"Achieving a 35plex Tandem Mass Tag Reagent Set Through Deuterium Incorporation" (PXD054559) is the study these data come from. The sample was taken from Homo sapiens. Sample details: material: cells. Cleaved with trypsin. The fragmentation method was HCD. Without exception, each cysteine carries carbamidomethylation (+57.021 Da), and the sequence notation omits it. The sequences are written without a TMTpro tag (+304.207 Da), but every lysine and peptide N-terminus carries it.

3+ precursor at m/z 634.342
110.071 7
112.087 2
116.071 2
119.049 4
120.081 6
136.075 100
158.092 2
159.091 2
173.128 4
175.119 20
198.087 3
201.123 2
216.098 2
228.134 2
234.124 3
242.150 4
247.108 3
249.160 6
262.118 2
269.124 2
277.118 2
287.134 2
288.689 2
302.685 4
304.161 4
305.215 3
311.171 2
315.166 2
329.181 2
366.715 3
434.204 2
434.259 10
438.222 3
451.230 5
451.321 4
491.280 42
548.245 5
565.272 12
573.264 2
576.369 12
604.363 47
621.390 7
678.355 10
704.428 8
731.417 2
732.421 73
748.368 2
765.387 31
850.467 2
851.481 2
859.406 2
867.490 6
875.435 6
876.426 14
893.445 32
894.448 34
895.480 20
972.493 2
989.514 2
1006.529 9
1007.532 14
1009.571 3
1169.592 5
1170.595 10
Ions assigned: y1 at 175.119 | y2 at 304.161 | y3 at 451.230 | y4 at 565.272 | y5 at 678.355 | y6 at 765.387 | y7 at 893.445 | y8 at 1006.529 | y9 at 1169.592 | b1 at 434.259 | b2 at 491.280 | b3 at 604.363 | b4 at 732.421 | b5 at 895.480 | y1-NH3 at 158.092 | y2-NH3 at 287.134 | y3-NH3 at 434.204 | y4-NH3 at 548.245 | y6-NH3 at 748.368 | y7-H2O at 875.435 | y7-NH3 at 876.426 | y7-H2O++ at 438.222 | a3 at 576.369 | a4 at 704.428 | a5 at 867.490 | int SL-CO at 173.128 | int QS-H2O at 198.087 | int SL at 201.123 | int QS at 216.098 | int LN at 228.134 | int NF-CO at 234.124 | int LQ at 242.150 | int NF at 262.118 | int FE at 277.118 | int LQS-H2O at 311.171 | int SLN at 315.166 | int LQS at 329.181 | imm R-NH3 at 112.087 | imm F at 120.081 | imm Y at 136.075 | tag ion at 305.215 | y7 iso1 at 894.448
Assignment: EGLQYLQSLNFER - 0.99
PTMs: only the fixed ones
Molecular formula: C79[13C]7H134N20[15N]2O26
Theoretical neutral mass: 1900.0015 Da
Matched intensity: 87%
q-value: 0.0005
From protein: RNA polymerase I-specific transcription initiation factor RRN3 (RRN3, Q9NYV6)
Protein's organism: Homo sapiens
Neutral mass: 1900.004 Da
Residues whose order the peaks leave open: none